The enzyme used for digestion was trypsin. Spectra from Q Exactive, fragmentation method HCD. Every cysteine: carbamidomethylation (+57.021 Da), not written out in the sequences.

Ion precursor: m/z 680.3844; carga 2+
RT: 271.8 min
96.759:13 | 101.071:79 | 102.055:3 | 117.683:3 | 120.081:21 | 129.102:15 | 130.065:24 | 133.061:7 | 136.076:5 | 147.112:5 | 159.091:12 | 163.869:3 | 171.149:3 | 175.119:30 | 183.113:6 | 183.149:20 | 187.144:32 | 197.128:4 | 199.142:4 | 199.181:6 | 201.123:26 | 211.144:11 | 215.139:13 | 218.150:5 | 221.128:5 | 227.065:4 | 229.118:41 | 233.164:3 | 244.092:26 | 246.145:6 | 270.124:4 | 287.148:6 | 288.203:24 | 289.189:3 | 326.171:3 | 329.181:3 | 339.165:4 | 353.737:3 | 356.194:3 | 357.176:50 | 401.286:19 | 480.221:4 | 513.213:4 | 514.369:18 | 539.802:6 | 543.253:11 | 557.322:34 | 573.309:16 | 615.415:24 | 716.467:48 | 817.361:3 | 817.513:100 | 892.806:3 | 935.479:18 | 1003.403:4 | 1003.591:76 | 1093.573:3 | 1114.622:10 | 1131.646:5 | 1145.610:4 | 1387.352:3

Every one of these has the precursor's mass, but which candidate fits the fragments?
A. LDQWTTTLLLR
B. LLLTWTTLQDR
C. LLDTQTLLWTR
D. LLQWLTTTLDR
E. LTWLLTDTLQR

Result: A, LDQWTTTLLLR. Totals of matched b and y ions: 12 for A, 1 for B, 1 for C, 1 for D and 4 for E.

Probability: 0.99
Fragment matches:
| m/z | ion |
|---|---|
| 175.12 | y1 |
| 288.20 | y2 |
| 401.29 | y3 |
| 514.37 | y4 |
| 615.42 | y5 |
| 716.47 | y6 |
| 817.51 | y7 |
| 1003.59 | y8 |
| 1131.65 | y9 |
| 229.12 | b2 |
| 357.18 | b3 |
| 543.25 | b4 |
| 1114.62 | y9-NH3 |
| 557.32 | y9-H2O++ |
| 339.17 | b3-H2O |
| 201.12 | a2 |
| 329.18 | a3 |
| 187.14 | TL-CO internal |
| 197.13 | TL-H2O internal |
| 215.14 | TL internal |
| 244.09 | DQ internal |
| 101.07 | immonium Q |
| 159.09 | immonium W |